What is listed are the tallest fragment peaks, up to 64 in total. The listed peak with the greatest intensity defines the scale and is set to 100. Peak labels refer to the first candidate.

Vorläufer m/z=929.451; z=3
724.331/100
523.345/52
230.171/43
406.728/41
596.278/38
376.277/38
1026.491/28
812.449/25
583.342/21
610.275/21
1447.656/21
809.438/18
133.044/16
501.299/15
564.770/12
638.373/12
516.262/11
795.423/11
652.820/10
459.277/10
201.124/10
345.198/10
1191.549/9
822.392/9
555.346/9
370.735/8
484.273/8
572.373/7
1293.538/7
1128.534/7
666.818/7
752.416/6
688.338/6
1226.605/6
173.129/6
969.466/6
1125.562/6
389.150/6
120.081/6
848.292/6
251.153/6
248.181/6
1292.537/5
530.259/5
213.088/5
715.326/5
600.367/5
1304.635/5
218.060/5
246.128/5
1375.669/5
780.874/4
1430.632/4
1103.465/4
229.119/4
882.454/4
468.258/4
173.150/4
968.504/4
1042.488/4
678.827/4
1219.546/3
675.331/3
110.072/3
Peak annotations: {"120.081": "imm. F", "133.044": "imm. C(cam)", "173.129": "TV-CO internal", "201.124": "TV internal", "213.088": "PD internal", "218.060": "GC[Carbamidomethyl] internal", "229.119": "IN[Deamidated] internal", "230.171": "cleaved tag", "251.153": "b2²⁺", "345.198": "b1", "376.277": "y1", "389.150": "C[Carbamidomethyl]IN[Deamidated] internal", "406.728": "b5²⁺", "468.258": "RVPD internal", "484.273": "b2-NH3", "501.299": "b2", "523.345": "y2", "530.259": "b7²⁺", "572.373": "a3", "583.342": "b3-NH3", "600.367": "b3", "610.275": "b8²⁺", "638.373": "y3", "666.818": "b9²⁺", "715.326": "b10-H2O²⁺", "724.331": "b10²⁺", "752.416": "y4", "780.874": "b11²⁺", "795.423": "b5-NH3", "809.438": "y5", "812.449": "b5", "822.392": "b12-H2O²⁺", "882.454": "b6-NH3", "969.466": "y6", "1026.491": "y7", "1042.488": "b7-NH3", "1125.562": "y8", "1191.549": "a8", "1219.546": "b8", "1226.605": "y9", "1430.632": "b10-NH3", "1447.656": "b10"}
What it could be:
1. [TMT6plex]-DRVPDSC[Carbamidomethyl]C[Carbamidomethyl]IN[Deamidated]ITVGC[Carbamidomethyl]GNDFK[TMT6plex] 99%
Modifications: a TMT 6/10/11-plex tag on the N-terminus, carbamidomethylation on C7, carbamidomethylation on C8, deamidation on N10, carbamidomethylation on C15 and a TMT 6/10/11-plex tag on K20 | Theoretical neutral mass: 2785.3239 Da | Intensity explained: 78% | Backbone bonds with an ion: 17 of 19 | Protein: CD63 antigen (Cd63, P41731) | Position in protein: 163-182 | Observed mass: 2785.331 Da

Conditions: Sample from Mus musculus. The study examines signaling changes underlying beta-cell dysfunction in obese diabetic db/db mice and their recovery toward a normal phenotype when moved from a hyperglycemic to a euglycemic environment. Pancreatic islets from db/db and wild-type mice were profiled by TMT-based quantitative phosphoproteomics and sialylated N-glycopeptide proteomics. Recorded for this sample: strain: C57BL/6J; material: pancreatic islets.